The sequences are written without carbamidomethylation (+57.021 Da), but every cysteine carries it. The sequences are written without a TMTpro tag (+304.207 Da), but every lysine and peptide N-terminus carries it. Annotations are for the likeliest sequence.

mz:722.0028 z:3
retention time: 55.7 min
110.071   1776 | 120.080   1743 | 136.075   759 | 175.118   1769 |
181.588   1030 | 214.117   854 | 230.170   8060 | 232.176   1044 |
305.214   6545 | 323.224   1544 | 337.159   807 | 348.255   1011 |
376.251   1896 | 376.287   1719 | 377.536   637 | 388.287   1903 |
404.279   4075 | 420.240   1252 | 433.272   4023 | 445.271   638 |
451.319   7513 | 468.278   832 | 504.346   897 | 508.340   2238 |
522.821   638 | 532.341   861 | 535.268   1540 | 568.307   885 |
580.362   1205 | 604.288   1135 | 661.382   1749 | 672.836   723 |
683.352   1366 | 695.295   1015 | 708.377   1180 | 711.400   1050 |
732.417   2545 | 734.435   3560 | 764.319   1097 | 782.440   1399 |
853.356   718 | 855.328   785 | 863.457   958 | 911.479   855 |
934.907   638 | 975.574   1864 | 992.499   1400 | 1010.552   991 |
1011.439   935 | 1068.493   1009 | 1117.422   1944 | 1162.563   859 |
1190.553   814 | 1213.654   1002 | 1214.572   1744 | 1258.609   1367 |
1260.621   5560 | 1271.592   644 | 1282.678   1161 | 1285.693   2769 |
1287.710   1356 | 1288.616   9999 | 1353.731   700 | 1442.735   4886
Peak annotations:
| m/z | ion |
|---|---|
| 451.319 | y1 |
| 305.214 | cleaved tag |
| 734.435 | y4 |
| 508.340 | y2 |
| 1117.422 | b6 |
| 120.080 | imm. F |
| 535.268 | b2 |
| 420.240 | b1 |
| 695.295 | b3 |
| 855.328 | b4 |
Candidates, best first:
* DDCCFDANQPEGK (99%)
Modified residues: only the fixed ones; Molecular formula: C77[13C]14H140N20[15N]4O32S2; Matched intensity: 23%; Bond coverage: 8 of 12; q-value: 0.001; Protein: Disintegrin and metalloproteinase domain-containing protein 10 (Adam10, O35598); Position in protein: 482-494; Protein's organism: Mus musculus

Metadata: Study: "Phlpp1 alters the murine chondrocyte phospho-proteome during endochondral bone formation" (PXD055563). The sample comes from Mus musculus. Recorded for this sample: material: chondrocytes; extract: total protein (unenriched); fraction: 11. The peptides come from proteins digested with trypsin. The instrument was Orbitrap Fusion Lumos.